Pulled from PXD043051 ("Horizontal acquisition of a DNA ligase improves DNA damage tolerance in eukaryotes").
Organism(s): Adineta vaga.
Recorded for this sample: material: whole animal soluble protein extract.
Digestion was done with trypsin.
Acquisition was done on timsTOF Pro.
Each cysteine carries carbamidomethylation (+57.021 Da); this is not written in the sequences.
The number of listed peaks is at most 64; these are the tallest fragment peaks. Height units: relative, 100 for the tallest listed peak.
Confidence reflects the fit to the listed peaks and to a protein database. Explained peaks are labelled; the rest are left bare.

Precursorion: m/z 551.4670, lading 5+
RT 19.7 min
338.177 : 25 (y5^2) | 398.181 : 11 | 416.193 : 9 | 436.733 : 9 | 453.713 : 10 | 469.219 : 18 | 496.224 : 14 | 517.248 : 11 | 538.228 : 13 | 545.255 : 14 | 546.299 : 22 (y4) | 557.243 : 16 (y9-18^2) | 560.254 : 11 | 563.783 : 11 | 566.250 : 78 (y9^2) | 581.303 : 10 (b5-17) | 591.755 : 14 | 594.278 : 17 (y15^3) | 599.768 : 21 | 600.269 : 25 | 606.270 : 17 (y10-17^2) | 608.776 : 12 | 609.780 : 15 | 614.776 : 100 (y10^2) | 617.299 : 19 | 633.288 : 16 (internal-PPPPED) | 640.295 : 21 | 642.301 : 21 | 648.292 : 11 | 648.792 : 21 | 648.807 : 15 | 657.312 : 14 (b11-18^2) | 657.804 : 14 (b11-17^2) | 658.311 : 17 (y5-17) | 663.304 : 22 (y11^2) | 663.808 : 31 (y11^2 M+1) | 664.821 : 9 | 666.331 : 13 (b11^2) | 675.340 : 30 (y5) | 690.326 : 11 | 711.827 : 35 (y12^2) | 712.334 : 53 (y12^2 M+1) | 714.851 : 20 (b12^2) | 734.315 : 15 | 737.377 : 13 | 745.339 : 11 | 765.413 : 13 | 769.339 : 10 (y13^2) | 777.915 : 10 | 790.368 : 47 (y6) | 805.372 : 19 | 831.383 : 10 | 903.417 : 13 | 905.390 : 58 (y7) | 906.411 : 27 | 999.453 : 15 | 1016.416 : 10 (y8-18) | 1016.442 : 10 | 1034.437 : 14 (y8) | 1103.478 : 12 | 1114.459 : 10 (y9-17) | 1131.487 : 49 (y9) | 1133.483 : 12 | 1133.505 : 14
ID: VIQWATHHKDDPPPPEDDENREK
Probability correct: 99%
PTMs: none | Error: +5.3 ppm | Share of listed intensity explained: 58% | Backbone bonds with an ion: 11 of 22 | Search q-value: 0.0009 | Order not fixed by the main ion series: V1-H8, K9-D10, N20-K23